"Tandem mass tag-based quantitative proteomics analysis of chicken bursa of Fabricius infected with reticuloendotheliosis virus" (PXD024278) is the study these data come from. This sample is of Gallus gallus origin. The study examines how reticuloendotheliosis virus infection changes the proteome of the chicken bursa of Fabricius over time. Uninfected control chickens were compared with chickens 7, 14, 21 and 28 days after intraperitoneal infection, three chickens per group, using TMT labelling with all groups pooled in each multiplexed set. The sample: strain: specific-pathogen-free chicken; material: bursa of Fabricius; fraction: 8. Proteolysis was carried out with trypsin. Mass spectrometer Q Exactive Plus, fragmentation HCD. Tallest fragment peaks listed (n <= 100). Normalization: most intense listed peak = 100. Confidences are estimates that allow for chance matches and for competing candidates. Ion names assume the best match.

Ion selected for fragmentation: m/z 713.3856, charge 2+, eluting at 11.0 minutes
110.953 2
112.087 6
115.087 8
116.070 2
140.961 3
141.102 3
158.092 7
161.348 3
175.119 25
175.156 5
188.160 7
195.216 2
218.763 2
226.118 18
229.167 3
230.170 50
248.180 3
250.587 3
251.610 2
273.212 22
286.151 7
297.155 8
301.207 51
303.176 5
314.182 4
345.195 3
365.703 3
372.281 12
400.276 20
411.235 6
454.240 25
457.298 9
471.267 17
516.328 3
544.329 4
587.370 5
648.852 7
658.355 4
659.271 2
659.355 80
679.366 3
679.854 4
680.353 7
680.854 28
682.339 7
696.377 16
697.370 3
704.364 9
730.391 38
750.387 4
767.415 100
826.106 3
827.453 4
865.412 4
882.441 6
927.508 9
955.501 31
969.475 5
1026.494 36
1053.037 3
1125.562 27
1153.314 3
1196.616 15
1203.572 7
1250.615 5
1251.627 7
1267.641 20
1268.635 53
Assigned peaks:
175.119: y1
303.176: y3
471.267: y5
696.377: y7
767.415: y8
882.441: y9
969.475: y10
1026.494: y11
1125.562: y12
301.207: b1
400.276: b2
457.298: b3
544.329: b4
659.355: b5
730.391: b6
955.501: b8
158.092: y1-NH3
286.151: y3-NH3
454.240: y5-NH3
750.387: y8-NH3
865.412: y9-NH3
273.212: a1
372.281: a2
927.508: a8
226.118: int PQ
297.155: int APQ
112.087: immonium R-NH3
230.170: intact tag
Proposed peptide: (+229.16)-AVGSDAPQPAGAR
Estimated confidence: 0.99
Other candidates: -
Elemental formula: C57[13C]4H101N18[15N]O20 | Precursor mass error: -0.6 ppm | Share of listed intensity explained: 71% | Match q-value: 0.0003 | Species: Gallus gallus | Order not fixed by the main ion series: P7-Q8, P9-A10, G11-A12